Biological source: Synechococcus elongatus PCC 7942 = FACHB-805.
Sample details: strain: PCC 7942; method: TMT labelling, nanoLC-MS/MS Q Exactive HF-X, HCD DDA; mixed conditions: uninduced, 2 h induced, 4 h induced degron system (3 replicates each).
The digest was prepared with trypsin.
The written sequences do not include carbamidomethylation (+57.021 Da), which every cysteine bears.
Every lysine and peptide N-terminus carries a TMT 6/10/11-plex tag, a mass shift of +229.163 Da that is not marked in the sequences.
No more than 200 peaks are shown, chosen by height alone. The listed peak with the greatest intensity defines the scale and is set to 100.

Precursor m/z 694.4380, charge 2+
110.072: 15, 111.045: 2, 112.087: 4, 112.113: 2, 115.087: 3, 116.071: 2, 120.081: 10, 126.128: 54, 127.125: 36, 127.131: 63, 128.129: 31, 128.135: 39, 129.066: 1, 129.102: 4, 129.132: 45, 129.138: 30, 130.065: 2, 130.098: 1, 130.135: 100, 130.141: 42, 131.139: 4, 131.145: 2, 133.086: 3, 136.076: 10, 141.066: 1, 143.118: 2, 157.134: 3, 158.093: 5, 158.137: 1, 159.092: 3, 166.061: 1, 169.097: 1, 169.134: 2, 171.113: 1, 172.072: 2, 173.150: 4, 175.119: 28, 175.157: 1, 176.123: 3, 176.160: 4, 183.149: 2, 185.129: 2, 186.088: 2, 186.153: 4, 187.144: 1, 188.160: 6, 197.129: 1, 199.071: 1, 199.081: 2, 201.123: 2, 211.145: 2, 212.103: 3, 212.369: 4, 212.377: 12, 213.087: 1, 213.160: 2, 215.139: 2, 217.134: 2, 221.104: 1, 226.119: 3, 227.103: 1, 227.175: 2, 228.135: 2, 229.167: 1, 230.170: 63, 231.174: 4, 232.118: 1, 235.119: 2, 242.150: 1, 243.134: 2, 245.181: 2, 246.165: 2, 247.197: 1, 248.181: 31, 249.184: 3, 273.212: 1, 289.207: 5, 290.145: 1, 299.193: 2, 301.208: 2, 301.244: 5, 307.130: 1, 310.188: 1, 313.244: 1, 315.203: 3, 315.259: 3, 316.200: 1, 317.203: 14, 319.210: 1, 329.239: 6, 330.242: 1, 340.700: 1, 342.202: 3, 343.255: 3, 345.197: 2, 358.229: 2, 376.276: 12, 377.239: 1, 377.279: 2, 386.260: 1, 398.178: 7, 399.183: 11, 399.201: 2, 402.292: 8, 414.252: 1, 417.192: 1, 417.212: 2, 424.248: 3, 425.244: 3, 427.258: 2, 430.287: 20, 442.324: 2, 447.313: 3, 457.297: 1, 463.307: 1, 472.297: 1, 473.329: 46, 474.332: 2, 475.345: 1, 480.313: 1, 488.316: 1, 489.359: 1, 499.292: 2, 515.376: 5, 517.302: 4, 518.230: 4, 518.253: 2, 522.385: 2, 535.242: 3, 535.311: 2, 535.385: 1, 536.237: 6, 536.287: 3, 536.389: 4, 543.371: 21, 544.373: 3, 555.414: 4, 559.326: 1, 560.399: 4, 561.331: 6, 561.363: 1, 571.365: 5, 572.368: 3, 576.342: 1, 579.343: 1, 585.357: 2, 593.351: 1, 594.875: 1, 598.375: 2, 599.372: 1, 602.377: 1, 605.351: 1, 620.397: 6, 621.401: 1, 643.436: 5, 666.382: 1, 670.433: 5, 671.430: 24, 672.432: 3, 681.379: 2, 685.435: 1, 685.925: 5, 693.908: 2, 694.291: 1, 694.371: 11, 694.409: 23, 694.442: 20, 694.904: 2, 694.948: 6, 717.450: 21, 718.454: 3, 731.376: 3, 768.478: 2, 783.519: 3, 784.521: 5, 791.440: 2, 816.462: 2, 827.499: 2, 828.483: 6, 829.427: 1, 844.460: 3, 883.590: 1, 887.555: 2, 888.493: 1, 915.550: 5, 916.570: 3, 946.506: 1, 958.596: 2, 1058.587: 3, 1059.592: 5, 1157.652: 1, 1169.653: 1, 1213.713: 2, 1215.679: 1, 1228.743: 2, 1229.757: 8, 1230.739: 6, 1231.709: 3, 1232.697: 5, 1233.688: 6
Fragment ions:
ion	m/z
Imm-F	120.081
reporter ion	126.128
reporter ion	127.125
reporter ion	127.131
reporter ion	128.129
reporter ion	128.135
reporter ion	129.132
reporter ion	129.138
reporter ion	130.135
reporter ion	130.141
reporter ion	131.139
reporter ion	131.145
intact tag	230.170
intact tag 13C	231.174
a1	289.207
b1	317.203
y1	376.276
y1 13C	377.279
a2	402.292
b2	430.287
y2	473.329
y2 13C	474.332
a3	515.376
b3	543.371
b3 13C	544.373
y3	620.397
y3 13C	621.401
a4	643.436
b4	671.430
b4 13C	672.432
precursor-H2O++	685.435
precursor-NH3++	685.925
precursor++	694.442
precursor++ 13C	694.948
y4	717.450
y4 13C	718.454
b5	768.478
y5-NH3	828.483
a6	887.555
b6	915.550
y6	958.596
Shortlist:
  SLLQPFPK [very high]
PTMs: only the fixed ones; Formula: C61[13C]8H112N12[15N]2O15; Mass error: -1.9 ppm; Matched intensity: 61%; Bonds covered: 7 of 7; Observed mass: 1386.861 Da
Likely interfering peptide: VLEVIVQSDR (2+), giving y1 175.119, y2 290.145, b2 442.324, b3 571.365, b4 670.433, b5 783.519, y7 816.462, y9 1058.587